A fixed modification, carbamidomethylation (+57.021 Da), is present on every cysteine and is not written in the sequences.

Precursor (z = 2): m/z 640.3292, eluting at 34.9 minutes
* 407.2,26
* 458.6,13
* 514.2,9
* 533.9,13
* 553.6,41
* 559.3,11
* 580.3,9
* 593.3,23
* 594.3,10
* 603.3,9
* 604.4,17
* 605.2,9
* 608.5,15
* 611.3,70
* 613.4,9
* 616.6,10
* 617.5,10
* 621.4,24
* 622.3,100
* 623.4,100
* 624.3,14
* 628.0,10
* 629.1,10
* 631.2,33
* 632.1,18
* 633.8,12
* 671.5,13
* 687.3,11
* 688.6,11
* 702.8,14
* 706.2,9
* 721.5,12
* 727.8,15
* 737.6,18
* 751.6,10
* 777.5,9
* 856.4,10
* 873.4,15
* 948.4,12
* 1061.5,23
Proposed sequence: AM(ox)LNLQWPYK
Probability: 99%
Close rivals: none close
PTMs: oxidation on M2
Theoretical neutral mass: 1278.6431 Da
Mass error: +0.6 ppm
Share of listed intensity explained: 23%
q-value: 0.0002
Taxon: Equus caballus
Measured neutral mass: 1278.644 Da
Order not fixed by the main ion series: A1-M2, N4-L5, P8-K10
Annotation: 407.2 y(3), 593.3 y(4), 721.5 y(5), 948.4 y(7), 1061.5 y(8), 559.3 b(5), 687.3 b(6), 873.4 b(7), 856.4 b(7)-NH3, 631.2 precursor-H2O++, 594.3 y(4) isotope

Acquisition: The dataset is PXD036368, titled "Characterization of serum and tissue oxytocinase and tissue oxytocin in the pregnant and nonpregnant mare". The sample material stems from Equus caballus. Digest: trypsin. The mass spectrometer was Orbitrap Fusion. Fragment m/z values are accurate only to about 0.5.